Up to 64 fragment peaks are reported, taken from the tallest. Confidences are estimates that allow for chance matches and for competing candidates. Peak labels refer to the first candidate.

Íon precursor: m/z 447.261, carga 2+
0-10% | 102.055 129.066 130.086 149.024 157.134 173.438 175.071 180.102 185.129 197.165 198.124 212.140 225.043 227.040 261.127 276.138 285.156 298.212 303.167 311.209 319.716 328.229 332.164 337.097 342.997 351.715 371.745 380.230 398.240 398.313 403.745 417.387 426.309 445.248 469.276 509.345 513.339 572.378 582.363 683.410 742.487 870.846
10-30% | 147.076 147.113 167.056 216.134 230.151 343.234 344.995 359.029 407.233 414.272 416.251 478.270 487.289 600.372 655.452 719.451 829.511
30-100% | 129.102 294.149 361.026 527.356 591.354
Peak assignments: 147.113 (y1), 294.149 (y2), 407.233 (y3), 478.270 (y4), 591.354 (y5), 719.451 (y6), 403.745 (y7^2+), 175.071 (b2), 303.167 (b3), 416.251 (b4), 487.289 (b5), 600.372 (b6), 129.102 (y1-H2O), 130.086 (y1-NH3), 230.151 (y2-CH4SO), 276.138 (y2-H2O), 343.234 (y3-CH4SO), 414.272 (y4-CH4SO), 527.356 (y5-CH4SO), 655.452 (y6-CH4SO), 351.715 (y6-NH3^2+), 742.487 (y7-CH4SO), 371.745 (y7-CH4SO^2+), 285.156 (b3-H2O), 398.240 (b4-H2O), 469.276 (b5-H2O), 582.363 (b6-H2O), 683.410 (b7-CH4SO), 147.076 (a2), 572.378 (a6), 298.212 (int. LAI), 332.164 (int. AIM[Oxidation]), 426.309 (int. KLAI), 445.248 (int. LAIM[Oxidation])
Possible identities:
- SSKLAIM[Oxidation]K (99%)
Mods: oxidation on M7 | Calculated monoisotopic mass: 892.5052 Da | Backbone bonds with an ion: 7 of 7 | Observed mass: 892.507 Da | Stretches of unproven order: none

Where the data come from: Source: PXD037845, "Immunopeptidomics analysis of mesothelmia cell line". The sample material stems from Homo sapiens. Protease treatment was omitted before the peptides were measured. Which instrument? Orbitrap Fusion.